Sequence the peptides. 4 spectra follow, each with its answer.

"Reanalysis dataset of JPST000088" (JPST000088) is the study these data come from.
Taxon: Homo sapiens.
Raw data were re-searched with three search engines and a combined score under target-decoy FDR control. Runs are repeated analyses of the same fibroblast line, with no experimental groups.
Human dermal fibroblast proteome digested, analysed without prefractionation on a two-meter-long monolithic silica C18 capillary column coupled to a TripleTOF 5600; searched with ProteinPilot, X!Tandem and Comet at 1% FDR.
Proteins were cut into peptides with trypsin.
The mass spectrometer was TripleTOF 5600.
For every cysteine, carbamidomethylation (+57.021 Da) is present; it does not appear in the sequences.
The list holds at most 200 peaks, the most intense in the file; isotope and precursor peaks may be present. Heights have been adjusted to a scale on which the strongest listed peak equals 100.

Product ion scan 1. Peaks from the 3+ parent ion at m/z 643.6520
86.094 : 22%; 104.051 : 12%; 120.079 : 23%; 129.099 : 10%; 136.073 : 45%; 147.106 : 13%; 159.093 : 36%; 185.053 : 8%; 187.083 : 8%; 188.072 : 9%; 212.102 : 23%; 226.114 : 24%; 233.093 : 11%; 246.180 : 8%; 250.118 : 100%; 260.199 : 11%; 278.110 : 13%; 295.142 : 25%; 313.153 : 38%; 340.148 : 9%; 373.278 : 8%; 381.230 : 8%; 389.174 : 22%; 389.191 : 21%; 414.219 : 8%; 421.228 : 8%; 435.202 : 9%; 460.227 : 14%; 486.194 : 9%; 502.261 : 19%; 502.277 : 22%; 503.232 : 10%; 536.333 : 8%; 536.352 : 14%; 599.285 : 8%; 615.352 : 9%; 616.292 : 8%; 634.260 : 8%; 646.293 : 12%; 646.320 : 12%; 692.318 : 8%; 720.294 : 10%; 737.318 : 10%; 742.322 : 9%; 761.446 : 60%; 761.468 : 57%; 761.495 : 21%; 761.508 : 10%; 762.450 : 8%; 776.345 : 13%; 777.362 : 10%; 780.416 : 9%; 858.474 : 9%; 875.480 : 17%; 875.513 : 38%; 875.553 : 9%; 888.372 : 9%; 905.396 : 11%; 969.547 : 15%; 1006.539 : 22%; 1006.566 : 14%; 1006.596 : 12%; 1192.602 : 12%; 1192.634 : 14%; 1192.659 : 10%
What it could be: {"NYPNTFWMNPQYLIK": "99%"}
Fragment assignments: L/I immonium at 86.094; M immonium at 104.051; F immonium at 120.079; Y immonium at 136.073; W immonium at 159.093; PN internal at 212.102; a2 at 250.118; y2 at 260.199; b2 at 278.110; PNT-H2O internal at 295.142; PNT internal at 313.153; y3 at 373.278; y6^2 at 381.230; TFW internal at 435.202; PQYL internal at 502.261; y4 at 536.352; PQYLI internal at 615.352; PNTFW internal at 646.293; b6-NH3 at 720.294; b6 at 737.318; y6 at 761.446; y7-NH3 at 858.474; y7 at 875.513; b7-H2O at 905.396; y8 at 1006.539; y9 at 1192.634

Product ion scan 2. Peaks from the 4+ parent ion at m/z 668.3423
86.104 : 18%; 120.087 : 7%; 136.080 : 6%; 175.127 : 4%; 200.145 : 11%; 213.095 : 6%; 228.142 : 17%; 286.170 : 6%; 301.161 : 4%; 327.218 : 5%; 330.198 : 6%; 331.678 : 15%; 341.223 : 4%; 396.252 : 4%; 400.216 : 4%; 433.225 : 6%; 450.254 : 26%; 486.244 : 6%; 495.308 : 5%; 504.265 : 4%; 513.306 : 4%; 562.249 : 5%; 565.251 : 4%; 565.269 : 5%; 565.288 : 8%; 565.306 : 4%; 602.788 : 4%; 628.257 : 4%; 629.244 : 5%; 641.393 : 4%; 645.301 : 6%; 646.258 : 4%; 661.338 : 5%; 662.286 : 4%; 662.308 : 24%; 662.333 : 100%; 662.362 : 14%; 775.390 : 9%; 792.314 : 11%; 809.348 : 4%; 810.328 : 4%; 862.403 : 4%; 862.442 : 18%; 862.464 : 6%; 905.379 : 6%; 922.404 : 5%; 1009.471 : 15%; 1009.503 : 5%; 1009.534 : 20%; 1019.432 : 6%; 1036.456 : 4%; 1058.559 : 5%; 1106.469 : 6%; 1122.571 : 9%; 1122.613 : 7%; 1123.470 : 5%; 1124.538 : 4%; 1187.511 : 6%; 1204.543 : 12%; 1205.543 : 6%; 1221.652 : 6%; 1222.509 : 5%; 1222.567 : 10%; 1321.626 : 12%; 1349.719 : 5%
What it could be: {"NLGNSCYLNSVVQVLFSIPDFQR": "99%"}
Fragment assignments: NSVV internal at 400.216; y3-NH3 at 433.225; y3 at 450.254; y4 at 565.269; b6-H2O at 628.257; b6-NH3 at 629.244; y5-NH3 at 645.301; b6 at 646.258; y5 at 662.333; b7-NH3 at 792.314; y7 at 862.442; b8-NH3 at 905.379; b8 at 922.404; y8 at 1009.503; b9-NH3 at 1019.432; b9 at 1036.456; b10-NH3 at 1106.469; y9 at 1122.613; b10 at 1123.470; b11-H2O at 1204.543; b11-H2O+i at 1205.543; y10 at 1221.652; b11 at 1222.567; b12 at 1321.626; y11 at 1349.719

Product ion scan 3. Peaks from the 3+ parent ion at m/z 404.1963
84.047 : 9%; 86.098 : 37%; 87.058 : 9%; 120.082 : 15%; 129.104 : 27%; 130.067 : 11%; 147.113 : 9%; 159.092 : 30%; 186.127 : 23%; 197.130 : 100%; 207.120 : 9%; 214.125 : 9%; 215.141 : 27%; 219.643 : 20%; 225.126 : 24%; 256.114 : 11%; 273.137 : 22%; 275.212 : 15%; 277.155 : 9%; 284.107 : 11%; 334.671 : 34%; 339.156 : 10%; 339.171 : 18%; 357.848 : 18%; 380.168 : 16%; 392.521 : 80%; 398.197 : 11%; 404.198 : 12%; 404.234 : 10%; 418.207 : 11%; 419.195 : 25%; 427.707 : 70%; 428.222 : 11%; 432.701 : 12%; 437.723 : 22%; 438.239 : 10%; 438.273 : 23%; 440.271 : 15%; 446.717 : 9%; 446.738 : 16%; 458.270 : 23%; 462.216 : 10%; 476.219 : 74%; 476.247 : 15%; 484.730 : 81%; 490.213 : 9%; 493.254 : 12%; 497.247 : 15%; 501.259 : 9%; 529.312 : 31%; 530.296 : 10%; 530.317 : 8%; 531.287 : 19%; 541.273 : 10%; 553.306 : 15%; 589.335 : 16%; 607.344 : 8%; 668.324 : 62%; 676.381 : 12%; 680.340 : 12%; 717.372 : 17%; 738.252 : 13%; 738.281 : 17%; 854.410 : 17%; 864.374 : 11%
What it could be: {"ELNWDDYKK": "99%"}
Fragment assignments: L/I immonium at 86.098; y1-H2O at 129.104; y1 at 147.113; W immonium at 159.092; a2 at 215.141; y3^2 at 219.643; b2-H2O at 225.126; y2 at 275.212; y4^2 at 277.155; y5^2 at 334.671; b3-H2O at 339.171; precursor-H2O^3 at 398.197; precursor^3 at 404.198; y6-NH3^2 at 419.195; y6^2 at 427.707; y3 at 438.273; y7-NH3^2 at 476.219; y7^2 at 484.730; y8^2 at 541.273; y4 at 553.306; y5 at 668.324; y6 at 854.410

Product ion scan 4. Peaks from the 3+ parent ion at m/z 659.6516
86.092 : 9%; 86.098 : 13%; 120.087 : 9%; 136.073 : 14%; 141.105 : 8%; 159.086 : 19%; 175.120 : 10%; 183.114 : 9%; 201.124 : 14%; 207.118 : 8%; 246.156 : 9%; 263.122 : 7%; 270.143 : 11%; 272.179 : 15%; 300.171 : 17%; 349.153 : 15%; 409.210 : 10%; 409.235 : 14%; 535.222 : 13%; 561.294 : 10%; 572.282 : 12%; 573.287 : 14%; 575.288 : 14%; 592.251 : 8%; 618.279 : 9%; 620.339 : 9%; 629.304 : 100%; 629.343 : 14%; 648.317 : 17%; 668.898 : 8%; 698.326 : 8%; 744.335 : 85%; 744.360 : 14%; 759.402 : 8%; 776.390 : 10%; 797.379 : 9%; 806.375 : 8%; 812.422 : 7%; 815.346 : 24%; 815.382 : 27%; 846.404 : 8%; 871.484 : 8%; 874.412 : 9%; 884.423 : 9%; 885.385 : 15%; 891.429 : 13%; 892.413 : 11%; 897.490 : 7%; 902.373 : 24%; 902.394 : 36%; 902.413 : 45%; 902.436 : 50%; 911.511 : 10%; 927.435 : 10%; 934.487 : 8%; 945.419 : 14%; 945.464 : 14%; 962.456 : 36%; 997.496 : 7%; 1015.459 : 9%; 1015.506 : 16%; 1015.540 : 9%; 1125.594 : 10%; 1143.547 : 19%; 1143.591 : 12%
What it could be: {"LWSNFWGALSADGYYAR": "99%"}
Fragment assignments: L/I immonium at 86.098; Y immonium at 136.073; y1 at 175.120; LS-H2O internal at 183.114; LS internal at 201.124; y2 at 246.156; a2 at 272.179; b2 at 300.171; SNF internal at 349.153; y4 at 572.282; y5 at 629.304; b5 at 648.317; y6 at 744.335; y7 at 815.382; y8-NH3 at 885.385; b7 at 891.429; y8 at 902.394; b8-NH3 at 945.419; b8 at 962.456; y9-H2O at 997.496; y9 at 1015.506; y11 at 1143.547